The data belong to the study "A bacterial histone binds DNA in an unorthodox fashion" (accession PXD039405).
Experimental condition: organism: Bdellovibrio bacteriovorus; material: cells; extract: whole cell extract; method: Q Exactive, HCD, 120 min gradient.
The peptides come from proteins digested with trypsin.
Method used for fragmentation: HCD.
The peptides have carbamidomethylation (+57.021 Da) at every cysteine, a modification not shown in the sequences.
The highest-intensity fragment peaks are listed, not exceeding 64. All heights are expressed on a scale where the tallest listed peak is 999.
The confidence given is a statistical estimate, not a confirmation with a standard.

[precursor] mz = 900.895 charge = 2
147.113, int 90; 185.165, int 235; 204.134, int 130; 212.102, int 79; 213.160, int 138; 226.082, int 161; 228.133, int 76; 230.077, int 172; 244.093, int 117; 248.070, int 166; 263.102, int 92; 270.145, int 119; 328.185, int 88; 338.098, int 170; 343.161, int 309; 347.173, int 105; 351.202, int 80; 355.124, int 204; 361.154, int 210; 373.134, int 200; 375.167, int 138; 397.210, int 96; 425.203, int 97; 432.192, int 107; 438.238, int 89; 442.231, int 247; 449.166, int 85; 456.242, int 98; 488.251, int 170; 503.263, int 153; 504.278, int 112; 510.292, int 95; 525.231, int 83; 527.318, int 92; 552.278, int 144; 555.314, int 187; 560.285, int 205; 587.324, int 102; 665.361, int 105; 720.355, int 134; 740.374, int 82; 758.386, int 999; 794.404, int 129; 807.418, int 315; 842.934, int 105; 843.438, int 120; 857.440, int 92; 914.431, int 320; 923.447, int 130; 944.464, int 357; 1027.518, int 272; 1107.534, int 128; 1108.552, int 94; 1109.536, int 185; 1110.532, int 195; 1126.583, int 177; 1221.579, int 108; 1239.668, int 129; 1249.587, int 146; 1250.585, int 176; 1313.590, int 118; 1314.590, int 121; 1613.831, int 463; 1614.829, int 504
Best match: ADFDMNYWPTGPQMK
ID confidence: 90%
Modifications: none | Chemical formula: C81H113N19O24S2 | Intensity explained: 20% | Protein: Uncharacterized protein (Bd2738, Q6MJN4) | Species: Bdellovibrio bacteriovorus | Stretches of unproven order: A1-D4, P9-T10, P12-M14
Fragment matches: 147.113 is y1+ +K, 503.263 is y4+ +PQM, 560.285 is y5+ +G, 758.386 is y7+ +PT, 944.464 is y8+ +W, 1107.534 is y9+ +Y, 1221.579 is y10+ +N, 449.166 is b4+, 740.374 is y7-H2O+